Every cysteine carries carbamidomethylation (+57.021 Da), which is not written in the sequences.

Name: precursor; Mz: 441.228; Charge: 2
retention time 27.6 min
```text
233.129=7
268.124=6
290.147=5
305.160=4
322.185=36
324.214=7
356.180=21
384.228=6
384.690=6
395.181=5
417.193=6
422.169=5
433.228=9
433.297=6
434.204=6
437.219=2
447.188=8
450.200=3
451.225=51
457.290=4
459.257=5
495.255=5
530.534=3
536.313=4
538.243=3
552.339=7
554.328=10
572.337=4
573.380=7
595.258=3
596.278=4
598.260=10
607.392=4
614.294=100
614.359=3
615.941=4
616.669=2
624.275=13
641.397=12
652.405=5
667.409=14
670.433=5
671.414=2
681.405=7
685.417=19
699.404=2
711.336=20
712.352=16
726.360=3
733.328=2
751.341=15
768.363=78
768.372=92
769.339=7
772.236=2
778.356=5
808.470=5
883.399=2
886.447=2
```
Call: IGPYEFR
Est. probability: 99%
Modifications: none
Chemical formula: C42H60N10O11
From protein: Two-component response regulator cenR (cenR, A0A0H3CEJ4)
Species: Caulobacter vibrioides
Residues whose order the peaks leave open: F6-R7
Fragment ions:
305.160  y2-NH3+
322.185  y2+
356.180  y5++
384.690  y6++
434.204  y3-NH3+
447.188  int GPYE
451.225  y3+
596.278  y4-H2O+
614.294  y4+
711.336  y5+
751.341  y6-NH3+
768.363  y6+

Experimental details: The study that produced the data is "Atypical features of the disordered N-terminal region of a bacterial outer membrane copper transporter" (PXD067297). Material from Caulobacter vibrioides NA1000 was analysed. Recorded for this sample: strain: NA1000; medium: PYE. The digestion used trypsin. Mass spectrometer used: timsTOF Pro.